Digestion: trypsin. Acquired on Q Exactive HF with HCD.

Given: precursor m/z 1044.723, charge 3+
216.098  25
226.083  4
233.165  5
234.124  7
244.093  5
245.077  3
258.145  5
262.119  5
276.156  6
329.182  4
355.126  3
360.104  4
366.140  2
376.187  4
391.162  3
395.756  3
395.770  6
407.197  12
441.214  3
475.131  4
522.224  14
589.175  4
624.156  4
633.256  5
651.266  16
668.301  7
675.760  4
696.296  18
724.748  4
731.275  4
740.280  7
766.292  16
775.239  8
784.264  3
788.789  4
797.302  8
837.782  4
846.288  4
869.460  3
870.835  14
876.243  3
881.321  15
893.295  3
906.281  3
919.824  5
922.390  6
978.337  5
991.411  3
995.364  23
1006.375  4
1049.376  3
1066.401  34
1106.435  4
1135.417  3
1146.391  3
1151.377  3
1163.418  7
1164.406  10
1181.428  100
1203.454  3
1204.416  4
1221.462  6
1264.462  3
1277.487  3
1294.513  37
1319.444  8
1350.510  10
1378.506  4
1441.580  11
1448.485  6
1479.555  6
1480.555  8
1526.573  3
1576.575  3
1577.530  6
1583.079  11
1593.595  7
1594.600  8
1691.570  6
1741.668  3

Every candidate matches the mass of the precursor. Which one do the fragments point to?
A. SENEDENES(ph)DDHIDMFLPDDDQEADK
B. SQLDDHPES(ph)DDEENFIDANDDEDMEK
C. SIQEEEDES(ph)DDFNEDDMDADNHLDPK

Chosen: B (SQLDDHPES(ph)DDEENFIDANDDEDMEK). Matched ions (b and y): 0 for A, 23 for B and 1 for C.

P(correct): 0.99
Explained peaks: y2 +EK = 276.156, y3 +M = 407.197, y4 +D = 522.224, y5 +E = 651.266, y6 +D = 766.292, y7 +D = 881.321, y8 +N = 995.364, y9 +A = 1066.401, y10 +D = 1181.428, y11 +I = 1294.513, y12 +F = 1441.580, b2 +SQ = 216.098, b3 +L = 329.182, b6 +DDH = 696.296, b8 +PE = 922.390, b10 +S(ph)D = 1204.416, b11 +D = 1319.444, b12 +E = 1448.485, b12++ = 724.748, b13 +E = 1577.530, b14 +N = 1691.570, b14++ = 846.288, b15++ +F = 919.824, y2-H2O = 258.145, y5-H2O = 633.256, y8-NH3 = 978.337, y9-NH3 = 1049.376, y10-H2O = 1163.418, y10-NH3 = 1164.406, y11-NH3 = 1277.487, b9-H3PO4 = 991.411, b10-H3PO4 = 1106.435, b11-H3PO4 = 1221.462, b12-H3PO4 = 1350.510, b12-H3PO4++ = 675.760, b13-H3PO4 = 1479.555, b13-H3PO4++ = 740.280, b14-H3PO4 = 1593.595, b14-H3PO4++ = 797.302, b14-NH3++ = 837.782, b15-H3PO4++ = 870.835, a6 = 668.301, internal EN-H2O = 226.083, internal NF-CO = 234.124, internal EN = 244.093, internal DE = 245.077, internal NF = 262.119, internal DDE = 360.104, internal FID = 376.187, internal ENF = 391.162, internal DDED = 475.131, internal PES(ph)DD = 624.156, b13-H3PO4 iso1 = 1480.555, b14-H3PO4 iso1 = 1594.600